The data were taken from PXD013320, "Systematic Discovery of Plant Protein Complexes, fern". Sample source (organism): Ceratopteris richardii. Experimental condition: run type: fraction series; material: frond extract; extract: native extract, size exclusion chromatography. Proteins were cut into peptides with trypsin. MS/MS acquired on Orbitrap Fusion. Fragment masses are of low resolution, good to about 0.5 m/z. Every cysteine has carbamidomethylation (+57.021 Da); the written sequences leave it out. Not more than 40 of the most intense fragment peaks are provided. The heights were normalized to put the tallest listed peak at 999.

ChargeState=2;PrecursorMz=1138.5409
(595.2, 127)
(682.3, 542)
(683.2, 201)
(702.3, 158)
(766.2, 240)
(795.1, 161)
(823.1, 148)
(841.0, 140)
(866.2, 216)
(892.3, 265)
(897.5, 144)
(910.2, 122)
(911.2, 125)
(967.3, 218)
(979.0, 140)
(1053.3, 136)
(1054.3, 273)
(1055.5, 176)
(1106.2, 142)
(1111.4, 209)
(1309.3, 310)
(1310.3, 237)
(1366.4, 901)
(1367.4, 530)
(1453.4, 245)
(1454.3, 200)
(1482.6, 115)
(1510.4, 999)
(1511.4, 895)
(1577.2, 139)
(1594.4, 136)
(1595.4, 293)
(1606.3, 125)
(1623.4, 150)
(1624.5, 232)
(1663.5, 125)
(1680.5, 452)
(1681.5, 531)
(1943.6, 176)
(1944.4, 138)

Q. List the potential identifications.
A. DGM[+15.9949]YLGLGSGPASSTAISYVGEK [0.99]

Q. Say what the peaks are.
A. 595.2: y5; 682.3: y6; 683.2: y6 13C; 766.2: b7; 795.1: y7; 823.1: b8; 866.2: y8; 897.5: y19²⁺; 910.2: b9; 967.3: y9; 979.0: y20²⁺; 1054.3: y10; 1309.3: y13 or b14; 1366.4: y14; 1367.4: y14 13C; 1453.4: y15; 1454.3: y15 13C; 1510.4: y16; 1511.4: y16 13C; 1594.4: b17; 1623.4: y17; 1663.5: b18-H2O or y18-NH3; 1680.5: y18; 1681.5: b18; 1943.6: b20; 1944.4: b20 13C

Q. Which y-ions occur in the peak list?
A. y5, y6, y7, y8, y9, y10, y14, y15, y16, y17, y18, y19 and y20.